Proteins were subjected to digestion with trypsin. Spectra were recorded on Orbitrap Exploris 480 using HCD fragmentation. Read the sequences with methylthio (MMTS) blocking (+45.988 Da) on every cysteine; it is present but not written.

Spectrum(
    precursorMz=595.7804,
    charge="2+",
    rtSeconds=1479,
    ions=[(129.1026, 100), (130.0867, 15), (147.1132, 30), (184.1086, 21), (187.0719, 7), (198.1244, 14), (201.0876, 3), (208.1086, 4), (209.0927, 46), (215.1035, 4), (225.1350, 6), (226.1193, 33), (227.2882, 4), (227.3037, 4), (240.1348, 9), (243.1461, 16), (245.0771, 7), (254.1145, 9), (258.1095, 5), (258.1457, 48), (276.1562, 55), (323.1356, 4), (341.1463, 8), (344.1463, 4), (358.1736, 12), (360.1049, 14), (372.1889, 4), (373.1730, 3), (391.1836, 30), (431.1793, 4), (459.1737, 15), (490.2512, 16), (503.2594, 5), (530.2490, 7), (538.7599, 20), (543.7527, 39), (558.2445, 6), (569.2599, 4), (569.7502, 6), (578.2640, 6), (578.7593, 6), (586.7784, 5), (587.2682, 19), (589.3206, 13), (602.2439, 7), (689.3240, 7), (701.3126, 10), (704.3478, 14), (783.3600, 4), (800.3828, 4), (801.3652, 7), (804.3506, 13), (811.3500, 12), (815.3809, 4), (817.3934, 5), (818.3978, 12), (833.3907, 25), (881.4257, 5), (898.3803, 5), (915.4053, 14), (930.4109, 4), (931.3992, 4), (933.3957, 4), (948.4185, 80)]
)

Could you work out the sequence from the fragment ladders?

The precursor at m/z 595.7804, charge 2+, has a neutral mass of 1189.546 Da.

y-ion ladder, read starting at the C-terminus, from H2O plus a proton (19.018):
y1 147.1132: +128.0954 = K
y2 276.1562: +129.0430 = E
y3 391.1836: +115.0274 = D
y4 490.2512: +99.0676 = V
y5 589.3206: +99.0694 = V
y6 704.3478: +115.0272 = D
y7 833.3907: +129.0429 = E
y8 948.4185: +115.0278 = D
From the last y ion up to MH+: 242.14 = possibly E + L/I, or K + N (order not shown)

b series from the N-terminal end, starting value H+ (1.007):
b2 243.1461: +242.1388 = possibly E + L/I, or K + N (order not shown)
b3 358.1736: +115.0275 = D
b5 602.2439: +244.0703 = possibly D + E, or M(+15.99) + P (order not shown)
b6 701.3126: +99.0687 = V
b7 800.3828: +99.0702 = V
b8 915.4053: +115.0225 = D
From the final b ion to the whole peptide (MH+ minus water): 257.14 = possibly E + K, or R + T (order not shown)

From these steps alone: <gap 242.1388>DEDVVDEK.

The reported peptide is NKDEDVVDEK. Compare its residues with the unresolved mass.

242.1388: NK, 242.138 by calculation
Whole peptide: calculated 1189.546 Da, measured 1189.546.

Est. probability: 99%
Peak annotations: y1 at 147.11 | y2 at 276.16 | y3 at 391.18 | y4 at 490.25 | y5 at 589.32 | y6 at 704.35 | y7 at 833.39 | y8 at 948.42 | y9^2+ at 538.76 | b2 at 243.15 | b3 at 358.17 | b5 at 602.24 | b6 at 701.31 | b7 at 800.38 | b8 at 915.41 | y1-H2O at 129.10 | y1-NH3 at 130.09 | y2-H2O at 258.15 | y3-H2O at 373.17 | y7-H2O at 815.38 | y8-H2O at 930.41 | y8-NH3 at 931.40 | y9-NH3^2+ at 530.25 | b2-H2O at 225.14 | b2-NH3 at 226.12 | b3-NH3 at 341.15 | b7-NH3 at 783.36 | b8-NH3 at 898.38 | prec-H2O^2+ at 586.78 | prec-NH3^2+ at 587.27 | int. DV at 215.10 | int. DE at 245.08 | int. EDV at 344.15 | int. DED at 360.10 | int. DEDV at 459.17